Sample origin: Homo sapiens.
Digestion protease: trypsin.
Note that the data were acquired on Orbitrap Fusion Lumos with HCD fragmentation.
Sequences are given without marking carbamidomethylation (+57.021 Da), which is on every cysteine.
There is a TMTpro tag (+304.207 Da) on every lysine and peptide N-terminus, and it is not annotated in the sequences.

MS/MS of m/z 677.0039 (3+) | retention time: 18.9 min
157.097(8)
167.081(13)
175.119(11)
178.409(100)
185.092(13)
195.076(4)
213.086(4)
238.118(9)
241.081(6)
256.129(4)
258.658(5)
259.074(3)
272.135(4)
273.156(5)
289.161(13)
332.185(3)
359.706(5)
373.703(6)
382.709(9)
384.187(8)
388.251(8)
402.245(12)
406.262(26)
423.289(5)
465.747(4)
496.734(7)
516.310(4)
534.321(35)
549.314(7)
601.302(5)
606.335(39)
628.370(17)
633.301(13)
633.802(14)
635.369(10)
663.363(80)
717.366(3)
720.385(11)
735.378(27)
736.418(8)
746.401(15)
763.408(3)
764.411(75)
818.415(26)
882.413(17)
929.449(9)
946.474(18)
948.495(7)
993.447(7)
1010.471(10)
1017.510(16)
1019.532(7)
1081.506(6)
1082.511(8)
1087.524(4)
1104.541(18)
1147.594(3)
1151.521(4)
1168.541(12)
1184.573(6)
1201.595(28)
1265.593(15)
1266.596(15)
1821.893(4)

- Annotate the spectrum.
  y1 = 175.119, y2 = 289.161, y3 = 402.245, y4 = 549.314, y5 = 606.335, y6 = 735.378, y7 = 882.413, y8 = 1010.471, y9 = 1081.506, y10 = 1168.541, y11 = 1265.593, y11(2+) = 633.301, b1 = 406.262, b2 = 534.321, b3 = 663.363, b4 = 764.411, b6 = 948.495, b7 = 1019.532, b8 = 1147.594, y2-NH3 = 272.135, y6-H2O = 717.366, y7-CH4SO = 818.415, y8-CH4SO = 946.474, y8-NH3 = 993.447, y8-H2O(2+) = 496.734, y9-CH4SO = 1017.510, y10-CH4SO = 1104.541, y10-NH3 = 1151.521, y11-CH4SO = 1201.595, y11-CH4SO(2+) = 601.302, b2-H2O = 516.310, b4-H2O = 746.401, a3 = 635.369, a4 = 736.418, int(PS-CO) = 157.097, int(PS-H2O) = 167.081, int(PS) = 185.092, int(PSA-H2O) = 238.118, int(PSA) = 256.129, int(PSAQ) = 384.187, y11(2+)+i = 633.802, y9+i = 1082.511, y11+i = 1266.596

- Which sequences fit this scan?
  TQETPSAQM[Oxidation]EGFLNR (very strong, 99%)

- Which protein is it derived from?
  Spectrin beta chain, non-erythrocytic 1 (SPTBN1, Q01082), residues 2192 to 2206.